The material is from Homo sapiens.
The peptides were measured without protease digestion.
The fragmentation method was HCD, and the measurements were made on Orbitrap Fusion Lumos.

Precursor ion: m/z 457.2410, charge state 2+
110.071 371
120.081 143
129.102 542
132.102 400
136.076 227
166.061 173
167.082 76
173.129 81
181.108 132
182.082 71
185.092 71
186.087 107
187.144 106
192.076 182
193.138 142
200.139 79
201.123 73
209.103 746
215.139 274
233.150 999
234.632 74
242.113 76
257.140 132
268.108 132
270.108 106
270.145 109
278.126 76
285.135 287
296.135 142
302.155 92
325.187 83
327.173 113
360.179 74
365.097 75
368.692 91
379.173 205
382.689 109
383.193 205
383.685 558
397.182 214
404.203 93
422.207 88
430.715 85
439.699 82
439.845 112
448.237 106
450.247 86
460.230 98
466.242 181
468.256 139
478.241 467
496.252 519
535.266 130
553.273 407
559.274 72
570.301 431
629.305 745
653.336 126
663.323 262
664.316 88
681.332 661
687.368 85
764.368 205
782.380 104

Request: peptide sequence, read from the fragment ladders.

A neutral mass of 912.467 Da follows from the precursor at m/z 457.2410 with charge 2+.

The b series goes from the N-terminus, and its starting value is a proton (1.007):
b2 209.103: +208.096 = a gap that fits A + H (order open)
b3 296.135: +87.032 = S
b4 397.182: +101.047 = T
b5 496.252: +99.070 = V
b6 553.273: +57.021 = G
b7 681.332: +128.059 = Q
b8 782.380: +101.048 = T
Final b -> MH+ less water: 113.08 = L/I

From these steps alone: [208.096 Da]STVGQTL. L is written for L/I.

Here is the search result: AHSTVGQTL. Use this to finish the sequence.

AH weighs 208.096, for the gap of 208.096.
Total: 912.466 Da calculated, 912.467 Da from the precursor.

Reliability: confident
Fragment annotation:
mz,ion
110.071,immonium H
132.102,y1
173.129,internal-TV-CO
181.108,a2
186.087,internal-GQ
201.123,internal-TV
209.103,b2
215.139,y2-H2O
233.150,y2
278.126,b3-H2O
296.135,b3
379.173,b4-H2O
382.689,b8-H2O 2+
397.182,b4
448.237,prec-H2O 2+
468.256,a5
478.241,b5-H2O
496.252,b5
535.266,b6-H2O
553.273,b6
653.336,a7
663.323,b7-H2O
681.332,b7
687.368,y7-H2O
764.368,b8-H2O
782.380,b8